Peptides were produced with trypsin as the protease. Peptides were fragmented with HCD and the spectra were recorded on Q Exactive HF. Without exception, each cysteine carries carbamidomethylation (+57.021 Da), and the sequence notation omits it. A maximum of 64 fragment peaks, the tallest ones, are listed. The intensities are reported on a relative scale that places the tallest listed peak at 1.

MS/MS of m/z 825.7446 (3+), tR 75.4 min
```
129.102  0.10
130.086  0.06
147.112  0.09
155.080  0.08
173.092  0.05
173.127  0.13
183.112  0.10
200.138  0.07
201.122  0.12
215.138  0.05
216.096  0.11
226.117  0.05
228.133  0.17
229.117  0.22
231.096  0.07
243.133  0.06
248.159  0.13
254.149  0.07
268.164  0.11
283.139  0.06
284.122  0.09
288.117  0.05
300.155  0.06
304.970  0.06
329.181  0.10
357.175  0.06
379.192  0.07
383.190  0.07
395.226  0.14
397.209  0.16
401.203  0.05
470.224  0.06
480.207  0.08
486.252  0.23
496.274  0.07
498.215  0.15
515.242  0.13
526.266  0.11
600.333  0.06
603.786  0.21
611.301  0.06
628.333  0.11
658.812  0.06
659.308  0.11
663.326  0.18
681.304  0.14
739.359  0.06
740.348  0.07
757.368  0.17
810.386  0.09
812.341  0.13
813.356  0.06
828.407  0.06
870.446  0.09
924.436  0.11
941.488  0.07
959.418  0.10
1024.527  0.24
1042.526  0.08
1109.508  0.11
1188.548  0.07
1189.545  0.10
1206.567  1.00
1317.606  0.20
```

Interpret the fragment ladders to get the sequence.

Taking the precursor at m/z 825.7446 with its charge of 3+, we get a neutral mass of 2474.212 Da.

The y-ion series, read from the C-terminus, with a start of 19.018 (water plus a proton):
y1 147.112: +128.094 = K
y2 248.159: +101.047 = T
y3 395.226: +147.067 = F
y4 526.266: +131.040 = M
y5 663.326: +137.060 = H
y6 810.386: +147.060 = F
y7 924.436: +114.050 = N
y9 1109.508: +185.072 = a gap (could be A + N, or G + Q, in either order)
y10 1206.567: +97.059 = P
MH+ minus the last y ion: 1268.65 = an unread stretch

b series, read from the N-terminus, beginning at a proton (1.007):
b2 229.117: +228.110 = a gap (could be D + L/I, or E + V, or M + P, in either order)
b3 300.155: +71.038 = A
b4 401.203: +101.048 = T
b5 515.242: +114.039 = N
b6 628.333: +113.091 = L/I
b7 757.368: +129.035 = E
b8 870.446: +113.078 = L/I
b9 941.488: +71.042 = A
b10 1042.526: +101.038 = T

Across the two ladders, b 1042.526 to the complement of y 1206.567: 227.13 = a gap (could be A + R, or L/I + N, or Q + V, in either order)

Partial sequence: {228.110}ATNLELAT{227.13}P{185.072}NFHMFTK. Each L may be isoleucine.

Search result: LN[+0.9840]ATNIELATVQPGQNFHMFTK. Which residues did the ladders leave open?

The gap of 228.110 is LN[+0.9840], calculated 228.111.
The gap of 227.13 is VQ, calculated 227.127.
The gap of 185.072 is GQ, calculated 185.080.
Its calculated mass is 2474.226 Da, and the precursor gives 2474.212.

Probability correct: 0.95
Annotated peaks: y10 = 1206.567 | b10-H2O = 1024.527 | b2 = 229.117 | y10(2+) = 603.786 | y11-NH3 = 1317.606 | y5 = 663.326 | internal NI = 228.133 | b7 = 757.368 | b5-NH3 = 498.215 | y3 = 395.226 | internal PGQNFH = 681.304 | y2 = 248.159 | b5 = 515.242 | a2 = 201.122 | y4 = 526.266 | y9 = 1109.508 | y11-NH3(2+) = 659.308 | internal TN = 216.096 | y7 = 924.436 | b6 = 628.333 | internal TNI = 329.181 | y10-NH3 = 1189.545 | y1-H2O = 129.102 | y6 = 810.386 | b8 = 870.446 | y1 = 147.112 | b10 = 1042.526 | internal PG = 155.080 | y10-H2O = 1188.548 | internal NI-CO = 200.138 | b9 = 941.488 | b4-H2O = 383.190 | b7-NH3 = 740.348 | b3 = 300.155 | y1-NH3 = 130.086 | y11-H2O(2+) = 658.812 | internal IE = 243.133 | b6-NH3 = 611.301 | internal NIE = 357.175 | internal QPG = 283.139 | b7-H2O = 739.359 | a6 = 600.333 | internal IE-CO = 215.138 | b4 = 401.203 | internal QP = 226.117 | internal AT = 173.092 | internal N[+0.9840]AT = 288.117